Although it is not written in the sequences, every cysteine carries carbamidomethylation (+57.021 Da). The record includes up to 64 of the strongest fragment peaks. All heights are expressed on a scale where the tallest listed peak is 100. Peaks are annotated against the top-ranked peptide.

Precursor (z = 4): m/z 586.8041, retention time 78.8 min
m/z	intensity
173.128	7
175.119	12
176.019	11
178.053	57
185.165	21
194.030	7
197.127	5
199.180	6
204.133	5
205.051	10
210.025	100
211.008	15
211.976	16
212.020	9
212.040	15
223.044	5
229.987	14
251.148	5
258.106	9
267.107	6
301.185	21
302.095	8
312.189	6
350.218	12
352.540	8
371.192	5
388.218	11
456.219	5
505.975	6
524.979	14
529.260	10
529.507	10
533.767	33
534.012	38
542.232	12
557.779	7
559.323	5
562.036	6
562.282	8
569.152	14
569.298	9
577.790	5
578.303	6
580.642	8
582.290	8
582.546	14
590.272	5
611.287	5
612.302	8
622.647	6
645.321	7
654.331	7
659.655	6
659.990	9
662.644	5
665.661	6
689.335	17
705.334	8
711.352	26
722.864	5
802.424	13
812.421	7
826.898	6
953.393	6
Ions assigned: y2 = 204.133 | y3 = 301.185 | y4 = 388.218 | y6 = 612.302 | y8 = 812.421 | y12^2+ = 654.331 | y13^2+ = 722.864 | y17^3+ = 622.647 | y18^3+ = 665.661 | y19^3+ = 711.352 | y20^4+ = 562.036 | b3 = 350.218 | b15^3+ = 578.303 | y4-17 = 371.192 | a2 = 185.165 | parent-17^4+ = 582.546 | y20^4+ 13C = 562.282
Proposed peptides: {"VLHEGLHNHHTEKSLSHSPGK": "confident, 99%"}
Calculated monoisotopic mass: 2343.1832 Da
Bond coverage: 11 of 20
Neutral mass: 2343.187 Da
Cleavage: one end was not made by the enzyme
Order taken from the database: G5-N8, H10-K13, S14-L15, S16-H17, G20-K21

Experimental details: Organisms in this study: Homo sapiens and Mus musculus. Protease used: trypsin. The experiment used Q Exactive as its mass spectrometer.